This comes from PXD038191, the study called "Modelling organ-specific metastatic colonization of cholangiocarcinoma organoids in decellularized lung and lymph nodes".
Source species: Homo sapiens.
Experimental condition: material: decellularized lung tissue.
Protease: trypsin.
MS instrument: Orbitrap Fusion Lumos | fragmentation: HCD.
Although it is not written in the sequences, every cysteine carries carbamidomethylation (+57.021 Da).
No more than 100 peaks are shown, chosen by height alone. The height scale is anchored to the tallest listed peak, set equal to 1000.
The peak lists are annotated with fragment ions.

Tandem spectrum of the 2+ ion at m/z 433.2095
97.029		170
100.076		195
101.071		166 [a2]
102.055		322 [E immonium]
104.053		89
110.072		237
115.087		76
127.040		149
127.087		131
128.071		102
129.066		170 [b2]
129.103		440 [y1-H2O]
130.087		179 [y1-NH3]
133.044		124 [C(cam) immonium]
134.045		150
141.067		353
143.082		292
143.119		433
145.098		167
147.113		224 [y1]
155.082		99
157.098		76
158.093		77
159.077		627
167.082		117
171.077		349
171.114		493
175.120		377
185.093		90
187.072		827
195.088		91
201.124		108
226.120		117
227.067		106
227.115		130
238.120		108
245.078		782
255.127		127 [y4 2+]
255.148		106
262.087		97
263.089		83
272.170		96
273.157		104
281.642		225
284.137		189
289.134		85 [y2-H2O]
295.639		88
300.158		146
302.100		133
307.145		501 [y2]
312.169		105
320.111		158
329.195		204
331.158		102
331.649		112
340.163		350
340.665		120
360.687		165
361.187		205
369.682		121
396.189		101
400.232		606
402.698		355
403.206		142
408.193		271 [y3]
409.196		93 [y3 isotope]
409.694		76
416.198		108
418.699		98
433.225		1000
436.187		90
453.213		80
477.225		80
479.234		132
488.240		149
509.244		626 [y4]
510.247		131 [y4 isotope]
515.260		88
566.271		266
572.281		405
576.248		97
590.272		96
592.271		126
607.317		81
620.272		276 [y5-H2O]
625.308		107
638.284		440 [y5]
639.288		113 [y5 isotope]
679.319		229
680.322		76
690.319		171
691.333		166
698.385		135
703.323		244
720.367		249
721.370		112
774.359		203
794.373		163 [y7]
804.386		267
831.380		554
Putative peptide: AGVETTCK
Probability correct: 0.99
Could also be: -
Chemical formula: C34H60N10O14S
Calculated mass: 864.4011 Da
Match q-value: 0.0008
Protein: Protein Wnt-9a (WNT9A, O14904)
Protein positions: 209-216
Organism: Homo sapiens
Neutral mass: 864.404 Da
Stretches of unproven order: none